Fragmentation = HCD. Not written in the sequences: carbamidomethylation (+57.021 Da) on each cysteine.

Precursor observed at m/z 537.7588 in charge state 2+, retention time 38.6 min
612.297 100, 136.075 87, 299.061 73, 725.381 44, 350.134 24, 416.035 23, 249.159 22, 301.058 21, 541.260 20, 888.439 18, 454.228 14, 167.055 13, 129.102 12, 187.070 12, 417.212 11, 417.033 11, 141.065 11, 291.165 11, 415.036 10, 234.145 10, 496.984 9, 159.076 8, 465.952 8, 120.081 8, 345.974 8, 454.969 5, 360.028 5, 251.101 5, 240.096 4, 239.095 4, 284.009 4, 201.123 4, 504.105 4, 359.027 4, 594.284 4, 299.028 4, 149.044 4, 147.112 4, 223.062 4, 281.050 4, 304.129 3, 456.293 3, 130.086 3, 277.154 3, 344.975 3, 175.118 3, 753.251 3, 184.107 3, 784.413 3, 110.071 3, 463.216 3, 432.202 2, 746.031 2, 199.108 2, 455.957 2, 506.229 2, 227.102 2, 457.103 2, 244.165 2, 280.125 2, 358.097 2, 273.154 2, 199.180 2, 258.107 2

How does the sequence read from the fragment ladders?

The uncharged mass of the precursor at m/z 537.7588 (2+) is 1073.503 Da.

Series: y; read from: C-terminus; start: water plus a proton (19.018):
y1 147.112: +128.094 = K
y2 234.145: +87.033 = S
y3 291.165: +57.020 = G
y4 454.228: +163.063 = Y
y5 541.260: +87.032 = S
y6 612.297: +71.037 = A
y7 725.381: +113.084 = L/I
y8 888.439: +163.058 = Y
How far from the last y ion to MH+? 186.07 = a mass that would fit W, or A + D, or E + G

b ions: N-terminus first, starting mass one proton (1.007):
b ion 187.070: +186.063 = a mass that would fit W, or A + D, or E + G
b ion 350.134: +163.064 = Y
b ion 463.216: +113.082 = L/I

Combined: (186.063 Da)YLASYGSK. These steps give only the mass of each gap. Any L could be I.

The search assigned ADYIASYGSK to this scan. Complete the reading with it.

186.063: AD, 186.064 by calculation
The whole peptide comes to 1073.503 Da, against 1073.503 measured.

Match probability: 99%
Ions assigned: [(147.11, "y1"), (234.15, "y2"), (291.17, "y3"), (454.23, "y4"), (541.26, "y5"), (612.30, "y6"), (725.38, "y7"), (888.44, "y8"), (187.07, "b2"), (350.13, "b3"), (463.22, "b4"), (129.10, "y1-H2O"), (130.09, "y1-NH3"), (273.15, "y3-H2O"), (594.28, "y6-H2O"), (159.08, "a2"), (249.16, "YI-CO internal"), (251.10, "SY internal"), (277.15, "YI internal"), (136.08, "imm. Y")]